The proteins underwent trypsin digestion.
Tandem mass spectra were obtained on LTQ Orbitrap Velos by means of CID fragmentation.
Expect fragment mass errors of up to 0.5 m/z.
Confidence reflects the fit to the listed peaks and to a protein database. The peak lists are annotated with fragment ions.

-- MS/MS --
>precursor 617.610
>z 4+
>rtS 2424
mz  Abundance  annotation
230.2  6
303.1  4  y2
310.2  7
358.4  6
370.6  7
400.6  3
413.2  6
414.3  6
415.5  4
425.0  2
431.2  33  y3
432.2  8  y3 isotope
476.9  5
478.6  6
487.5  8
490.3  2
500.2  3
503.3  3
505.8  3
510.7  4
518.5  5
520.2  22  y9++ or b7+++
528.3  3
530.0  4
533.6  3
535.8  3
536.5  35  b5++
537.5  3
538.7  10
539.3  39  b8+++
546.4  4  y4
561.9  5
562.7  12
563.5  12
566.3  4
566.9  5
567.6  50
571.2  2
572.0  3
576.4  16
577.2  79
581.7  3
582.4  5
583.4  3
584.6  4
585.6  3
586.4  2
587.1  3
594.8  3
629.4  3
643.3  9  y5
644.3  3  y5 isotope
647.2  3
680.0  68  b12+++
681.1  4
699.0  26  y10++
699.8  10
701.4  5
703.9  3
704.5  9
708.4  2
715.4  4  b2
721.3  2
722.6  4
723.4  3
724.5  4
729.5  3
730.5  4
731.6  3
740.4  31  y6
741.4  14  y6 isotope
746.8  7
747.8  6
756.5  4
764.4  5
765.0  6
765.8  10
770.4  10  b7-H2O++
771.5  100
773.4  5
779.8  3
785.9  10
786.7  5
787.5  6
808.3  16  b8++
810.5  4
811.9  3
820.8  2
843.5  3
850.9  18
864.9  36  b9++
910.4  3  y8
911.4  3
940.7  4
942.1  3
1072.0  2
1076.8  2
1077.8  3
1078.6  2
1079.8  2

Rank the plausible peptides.
[TMT6plex]-QK[TMT6plex]IQDK[TMT6plex]EGIPPDQQR (prob. 0.99)

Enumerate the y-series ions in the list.
y2, y3, y4, y5, y6, y8 and y10.

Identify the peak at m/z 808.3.
The ion observed at m/z 808.3 is b8++. It represents the first 8 residues (QKIQDKEG), charge 2+.

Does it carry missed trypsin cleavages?
Number missed: 2, directly after K2 and K6.

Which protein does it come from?
Ubiquitin-like domain-containing protein (PECAL_3P22370, A0A8J2SSH5), residues 28 to 42 (not unique: other genes encoding it, 18).